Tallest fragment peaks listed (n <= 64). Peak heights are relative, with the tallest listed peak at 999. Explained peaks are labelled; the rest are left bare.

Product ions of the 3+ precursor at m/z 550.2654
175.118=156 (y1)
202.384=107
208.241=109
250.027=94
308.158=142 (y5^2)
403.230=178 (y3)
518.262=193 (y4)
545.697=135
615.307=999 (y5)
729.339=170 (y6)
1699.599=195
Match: ASLQEYVENPDLDR
Confidence: good, 90%
Competing matches: none in contention
PTMs: none
Elemental formula: C70H109N19O27
Theoretical neutral mass: 1647.7740 Da
Mass error: +0.2 ppm
Backbone bonds with an ion: 5 of 13
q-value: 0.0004
Precursor neutral mass: 1647.774 Da
Residues whose order the peaks leave open: A1-E8, L12-D13

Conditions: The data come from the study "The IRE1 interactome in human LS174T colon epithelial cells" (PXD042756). The biological material was derived from Homo sapiens. For digestion, trypsin was used. What were the spectra measured on? Q Exactive. Charge deconvolution was applied to those fragments whose charge was readable.